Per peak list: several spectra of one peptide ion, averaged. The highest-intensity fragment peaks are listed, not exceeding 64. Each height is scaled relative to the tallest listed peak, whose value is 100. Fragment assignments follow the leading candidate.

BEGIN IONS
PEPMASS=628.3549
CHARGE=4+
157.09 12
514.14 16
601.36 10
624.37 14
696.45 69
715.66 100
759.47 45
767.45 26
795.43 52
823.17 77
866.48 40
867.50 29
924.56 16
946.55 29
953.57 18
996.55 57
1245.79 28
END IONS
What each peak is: y7 = 759.47, y11 = 1245.79, y13 2+ = 715.66, y15 2+ = 823.17, b6 = 696.45, b7 = 795.43, b8 = 866.48, b9 = 953.57, y14-H2O 3+ = 514.14, a7 = 767.45
Interpretation: VETRPIVASQAIGDKWLVTEGLK (confidence 90%)
Elemental formula: C113H188N30O34
Theoretical neutral mass: 2509.3904 Da
Source protein: Multidrug efflux pump subunit AcrA (acrA, P0AE06)
Location: 332-354
Organism: Escherichia coli
Order taken from the database: V1-I6, A11-I12, G13-W16, L17-K23

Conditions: Organism(s): Escherichia coli. Note that fragmentation was by HCD. Fragment m/z values are accurate only to about 0.5.